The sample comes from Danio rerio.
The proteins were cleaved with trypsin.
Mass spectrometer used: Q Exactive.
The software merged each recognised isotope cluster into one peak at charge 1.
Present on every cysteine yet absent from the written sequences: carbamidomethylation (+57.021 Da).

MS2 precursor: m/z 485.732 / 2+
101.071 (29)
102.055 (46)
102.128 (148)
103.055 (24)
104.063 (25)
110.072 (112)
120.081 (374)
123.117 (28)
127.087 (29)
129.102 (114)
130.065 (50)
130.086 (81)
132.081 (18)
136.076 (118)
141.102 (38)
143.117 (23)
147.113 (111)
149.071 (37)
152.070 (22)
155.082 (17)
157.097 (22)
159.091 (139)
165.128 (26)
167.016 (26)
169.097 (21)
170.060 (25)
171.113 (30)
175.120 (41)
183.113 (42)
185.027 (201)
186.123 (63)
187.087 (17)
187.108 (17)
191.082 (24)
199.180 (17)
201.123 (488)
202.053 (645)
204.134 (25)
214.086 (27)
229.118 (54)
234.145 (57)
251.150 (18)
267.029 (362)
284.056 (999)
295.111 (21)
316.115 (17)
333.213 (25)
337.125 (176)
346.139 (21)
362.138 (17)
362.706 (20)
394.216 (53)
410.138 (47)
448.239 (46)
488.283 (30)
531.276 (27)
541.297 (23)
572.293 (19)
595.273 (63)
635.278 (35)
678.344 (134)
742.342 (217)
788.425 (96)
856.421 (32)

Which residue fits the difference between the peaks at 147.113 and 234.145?
Measured gap 87.032 versus residue mass 87.032: a match to serine (S).

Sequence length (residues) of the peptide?
A total of 8 residues.

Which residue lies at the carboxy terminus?
Residue: lysine (K).

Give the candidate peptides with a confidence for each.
{"DLFM[+15.9949]DVSK": "99%"}

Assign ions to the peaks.
120.081 imm(F); 129.102 y1-H2O; 130.086 y1-NH3; 147.113 y1; 201.123 a2; 229.118 b2; 234.145 y2; 333.213 y3; 362.138 int. M[+15.9949]DV; 410.138 int. FM[+15.9949]D; 448.239 y4; 531.276 y5-CH4SO; 595.273 y5; 678.344 y6-CH4SO; 742.342 y6

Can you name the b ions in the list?
b2.